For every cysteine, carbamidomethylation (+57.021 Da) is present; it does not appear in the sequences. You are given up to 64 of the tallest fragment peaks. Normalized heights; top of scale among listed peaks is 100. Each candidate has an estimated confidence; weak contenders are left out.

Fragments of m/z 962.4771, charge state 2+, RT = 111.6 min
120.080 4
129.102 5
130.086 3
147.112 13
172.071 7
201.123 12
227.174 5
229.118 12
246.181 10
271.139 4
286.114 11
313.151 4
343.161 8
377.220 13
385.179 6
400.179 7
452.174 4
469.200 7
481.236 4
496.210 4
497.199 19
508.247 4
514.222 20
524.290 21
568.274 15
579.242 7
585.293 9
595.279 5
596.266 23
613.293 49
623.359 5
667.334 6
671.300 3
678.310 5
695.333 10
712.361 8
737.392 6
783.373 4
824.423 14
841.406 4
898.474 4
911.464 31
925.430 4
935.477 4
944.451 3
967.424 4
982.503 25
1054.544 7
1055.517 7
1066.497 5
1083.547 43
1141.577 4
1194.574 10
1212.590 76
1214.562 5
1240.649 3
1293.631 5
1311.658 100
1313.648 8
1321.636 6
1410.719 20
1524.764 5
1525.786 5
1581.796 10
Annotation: y12 1311.66 | y11 1212.59 | b6 613.29 | y10 1083.55 | y8 911.46 | y9 982.50 | b6-NH3 596.27 | y4 524.29 | y13 1410.72 | b5 514.22 | b5-NH3 497.20 | y7 824.42 | y1 147.11 | y3 377.22 | a2 201.12 | b2 229.12 | internal NGN 286.11 | y11-H2O 1194.57 | y15 1581.80 | y2 246.18 | b7-NH3 695.33 | a6 585.29 | b7 712.36 | b3 343.16 | b4 400.18 | internal NG 172.07 | y6 737.39 | internal NGNV 385.18 | b6-H2O 595.28 | y12-H2O 1293.63 | y5 623.36 | y14 1524.76 | y1-H2O 129.10 | b8 841.41 | b5-H2O 496.21 | b9-NH3 925.43 | immonium F 120.08 | internal GNV 271.14 | y1-NH3 130.09
Top hit: DLNGNVVETASSNVFMVK
Certainty: firm
Molecular formula: C82H134N22O29S
Monoisotopic mass: 1922.9408 Da
Share of listed intensity explained: 83%
Cleavages seen: 16 of 17
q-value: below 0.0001
Measured neutral mass: 1922.940 Da
Stretches of unproven order: D1-L2

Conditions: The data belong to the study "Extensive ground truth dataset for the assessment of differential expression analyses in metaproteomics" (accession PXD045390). Cleavage enzyme: trypsin. The instrument was Orbitrap Exploris 480, and the fragmentation method was HCD.